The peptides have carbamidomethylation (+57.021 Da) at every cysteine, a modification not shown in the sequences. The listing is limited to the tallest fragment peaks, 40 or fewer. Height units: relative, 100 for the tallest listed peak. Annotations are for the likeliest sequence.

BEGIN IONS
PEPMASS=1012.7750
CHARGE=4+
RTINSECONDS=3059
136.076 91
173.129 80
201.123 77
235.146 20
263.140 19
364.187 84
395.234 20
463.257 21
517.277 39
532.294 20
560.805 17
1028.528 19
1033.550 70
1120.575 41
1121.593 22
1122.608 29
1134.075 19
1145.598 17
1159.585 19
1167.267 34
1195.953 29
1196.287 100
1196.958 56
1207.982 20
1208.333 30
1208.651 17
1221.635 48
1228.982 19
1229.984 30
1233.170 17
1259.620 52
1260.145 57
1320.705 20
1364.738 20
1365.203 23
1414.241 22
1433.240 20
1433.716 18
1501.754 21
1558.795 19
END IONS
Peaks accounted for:
y3+ 395.234
y4+ 532.294
y8+ 1033.550
y8++ 517.277
y9+ 1120.575
y10+ 1221.635
y11+ 1320.705
y33+++ 1195.953
y34+++ 1228.982
b2+ 201.123
b3+ 364.187
b4+ 463.257
b24++ 1259.620
b27++ 1414.241
y18-NH3++ 1028.528
a2+ 173.129
internal YV-CO 235.146
internal YV 263.140
immonium Y 136.076
y33+++ isotope 1196.287
Matches:
1) SLYVSATVILHSGSDM[Oxidation]VQAERSGIPIVTSPYQIHFTK (90%)
Molecular formula: C181H287N47O56S | Precursor mass error: -1.6 ppm | Matched intensity: 64% | Taxon: Homo sapiens | Neutral mass: 4047.071 Da | Order taken from the database: S1-L2, S5-I24, P25-I26, P30-I33, F35-K37

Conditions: The sample derives from Homo sapiens. The digestion used trypsin. Spectra were acquired by HCD fragmentation.